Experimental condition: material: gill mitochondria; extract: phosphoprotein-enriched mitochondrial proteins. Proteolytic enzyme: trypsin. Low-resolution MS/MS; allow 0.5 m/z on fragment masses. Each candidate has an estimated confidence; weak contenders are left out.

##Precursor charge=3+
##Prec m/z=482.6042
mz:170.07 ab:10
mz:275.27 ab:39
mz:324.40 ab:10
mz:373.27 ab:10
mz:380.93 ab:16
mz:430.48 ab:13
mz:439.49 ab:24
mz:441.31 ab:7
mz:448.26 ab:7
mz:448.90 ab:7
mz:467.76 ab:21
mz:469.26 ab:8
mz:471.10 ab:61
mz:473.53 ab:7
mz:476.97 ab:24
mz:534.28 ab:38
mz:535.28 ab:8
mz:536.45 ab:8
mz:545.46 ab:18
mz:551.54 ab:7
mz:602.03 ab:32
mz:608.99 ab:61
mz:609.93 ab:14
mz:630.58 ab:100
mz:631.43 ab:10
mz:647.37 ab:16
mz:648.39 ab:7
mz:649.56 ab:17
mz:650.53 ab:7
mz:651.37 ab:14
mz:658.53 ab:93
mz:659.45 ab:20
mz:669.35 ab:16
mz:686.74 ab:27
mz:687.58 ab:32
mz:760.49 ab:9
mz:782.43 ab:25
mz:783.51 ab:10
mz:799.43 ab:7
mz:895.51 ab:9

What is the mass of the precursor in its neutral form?
The value is 1444.791 Da, the product of (m/z − 1.00728) and 3.

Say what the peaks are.
275.27	y2
534.28	y5
647.37	y6
324.40	y6 2+
760.49	y7
380.93	y7 2+
430.48	y8 2+
545.46	y10 2+
602.03	y11 2+
630.58	y12 2+
799.43	b7
373.27	y3-NH3
536.45	y10-H2O 2+
535.28	y5 isotope
648.39	y6 isotope

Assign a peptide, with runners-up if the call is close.
WGLETVLLGSDKK
Probability correct: 99%

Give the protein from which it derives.
Lysosomal protein NCU-G1 (A0A8W8HXN9), residues 230 to 242 (not unique: other genes encoding it, 2).

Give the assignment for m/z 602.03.
m/z 602.03 represents y11 2+, namely the last 11 residues (LETVLLGSDKK), charge 2+.

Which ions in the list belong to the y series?
y2, y5, y6, y7, y8, y10, y11 and y12.

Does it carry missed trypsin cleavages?
Yes, 1; the enzyme did not cut after K12.